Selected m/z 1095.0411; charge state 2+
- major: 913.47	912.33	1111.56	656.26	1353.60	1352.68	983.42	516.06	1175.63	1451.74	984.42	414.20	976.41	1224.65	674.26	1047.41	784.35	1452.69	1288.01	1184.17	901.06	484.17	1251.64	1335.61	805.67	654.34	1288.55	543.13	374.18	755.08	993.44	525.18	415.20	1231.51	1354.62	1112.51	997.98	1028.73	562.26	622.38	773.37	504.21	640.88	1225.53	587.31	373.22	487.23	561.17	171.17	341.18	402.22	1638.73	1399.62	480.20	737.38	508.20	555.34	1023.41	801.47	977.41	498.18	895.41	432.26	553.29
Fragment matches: 504.21 [y4], 976.41 [y8], 1047.41 [y9], 1175.63 [y10], 1288.55 [y11], 432.26 [b5], 561.17 [b6], 674.26 [b7], 773.37 [b8], 1399.62 [y12-NH3], 414.20 [b5-H2O], 543.13 [b6-H2O], 656.26 [b7-H2O], 977.41 [y8 isotope]
Suggested sequence: SATGDELVQLQAPVEM[Oxidation]SLER, 0.90
Modified residues: oxidation on M16; Elemental formula: C91H153N25O35S; Monoisotopic mass: 2188.0682 Da; Precursor error: -0.2 ppm; Explained intensity: 23%; Bonds covered: 9 of 19; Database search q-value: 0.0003; Protein: Large ribosomal subunit assembly factor BipA (bipA, Q10WE5); Position in protein: 547-566; Stretches of unproven order: S1-D5, P13-M16, S17-R20

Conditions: Sample from Trichodesmium erythraeum IMS101. Sample conditions: strain: IMS101. Enzyme used for proteolysis: trypsin. Source instrument: Orbitrap Fusion. MS2 resolution: low (0.5 m/z tolerance).